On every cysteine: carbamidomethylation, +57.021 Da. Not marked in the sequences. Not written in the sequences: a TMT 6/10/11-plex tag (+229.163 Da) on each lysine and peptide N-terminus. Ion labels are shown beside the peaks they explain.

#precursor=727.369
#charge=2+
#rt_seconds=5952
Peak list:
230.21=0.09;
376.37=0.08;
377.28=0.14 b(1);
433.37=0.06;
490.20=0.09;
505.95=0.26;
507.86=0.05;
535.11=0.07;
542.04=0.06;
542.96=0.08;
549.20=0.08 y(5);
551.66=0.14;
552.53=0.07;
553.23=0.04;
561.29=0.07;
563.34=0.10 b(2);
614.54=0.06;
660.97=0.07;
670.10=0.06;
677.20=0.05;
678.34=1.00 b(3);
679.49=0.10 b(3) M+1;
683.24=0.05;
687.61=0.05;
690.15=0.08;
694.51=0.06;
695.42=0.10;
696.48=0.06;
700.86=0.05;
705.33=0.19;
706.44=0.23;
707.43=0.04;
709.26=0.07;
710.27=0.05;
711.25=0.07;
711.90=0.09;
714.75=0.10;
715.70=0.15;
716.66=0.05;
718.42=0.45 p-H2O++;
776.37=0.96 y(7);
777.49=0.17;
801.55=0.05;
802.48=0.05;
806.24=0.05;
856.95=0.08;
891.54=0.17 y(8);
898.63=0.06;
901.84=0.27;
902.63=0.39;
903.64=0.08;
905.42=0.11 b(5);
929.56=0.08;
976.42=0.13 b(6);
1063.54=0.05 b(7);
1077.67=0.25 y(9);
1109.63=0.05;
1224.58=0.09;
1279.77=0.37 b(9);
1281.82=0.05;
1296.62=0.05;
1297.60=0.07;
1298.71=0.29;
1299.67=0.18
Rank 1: FWDVQASTDR, probability 99%
Calculated monoisotopic mass: 1452.7200 Da
Share of listed intensity explained: 44%
Backbone bonds with an ion: 7 of 9
Taxon: Paratrimastix pyriformis
Neutral mass: 1452.723 Da
Order not fixed by the main ion series: V4-Q5, T8-D9

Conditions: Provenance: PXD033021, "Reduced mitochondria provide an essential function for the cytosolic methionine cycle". Sample origin: Paratrimastix pyriformis. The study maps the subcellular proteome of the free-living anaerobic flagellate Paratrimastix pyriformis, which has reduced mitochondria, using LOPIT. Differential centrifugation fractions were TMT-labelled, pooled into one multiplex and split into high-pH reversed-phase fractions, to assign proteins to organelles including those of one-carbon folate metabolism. Sample details: material: cells; tmt channels: differential centrifugation subcellular fractions (LOPIT). The peptides result from digestion with trypsin. Measured on Orbitrap Fusion (CID). Low-resolution MS/MS; allow 0.5 m/z on fragment masses.